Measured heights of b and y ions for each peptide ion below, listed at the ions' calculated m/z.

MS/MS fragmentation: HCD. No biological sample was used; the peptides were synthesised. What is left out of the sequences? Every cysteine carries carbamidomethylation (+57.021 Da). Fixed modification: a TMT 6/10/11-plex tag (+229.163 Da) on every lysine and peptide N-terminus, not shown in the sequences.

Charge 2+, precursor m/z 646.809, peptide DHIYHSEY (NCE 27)
* 182.081 (30) y1
* 345.197 (100) b1
* 379.705 (30) b4 2+
* 398.156 (60) y3
* 448.235 (609) b5 2+
* 482.256 (170) b2
* 491.751 (609) b6 2+
* 535.215 (350) y4
* 556.272 (999) b7 2+
* 595.340 (450) b3
* 698.278 (150) y5
* 758.403 (979) b4
* 811.362 (30) y6
* 895.462 (290) b5
* 948.421 (80) y7
* 982.494 (20) b6

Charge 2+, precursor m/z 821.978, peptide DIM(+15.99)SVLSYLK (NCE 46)
* 345.197 (999) b1
* 376.276 (380) y1
* 458.281 (270) b2
* 489.360 (200) y2
* 605.317 (40) b3
* 652.423 (110) y3
* 692.349 (50) b4
* 739.455 (130) y4
* 791.417 (20) b5
* 852.539 (70) y5
* 951.608 (50) y6
* 1038.640 (30) y7

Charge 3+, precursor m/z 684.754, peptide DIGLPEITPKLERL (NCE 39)
* 288.203 (177) y2
* 345.197 (531) b1
* 417.246 (42) y3
* 458.281 (208) b2
* 492.824 (166) y6 2+
* 515.303 (718) b3
* 530.330 (31) y4
* 543.348 (146) y7 2+
* 599.890 (166) y8 2+
* 628.387 (999) b4
* 664.411 (21) y9 2+
* 712.937 (375) y10 2+
* 725.440 (42) b5
* 761.966 (31) b10 2+
* 769.479 (31) y11 2+
* 797.990 (94) y12 2+
* 854.482 (468) b6
* 883.029 (52) b12 2+
* 984.640 (260) y6
* 1085.688 (104) y7
* 1198.772 (62) y8
* 1327.815 (21) y9
* 1424.867 (198) y10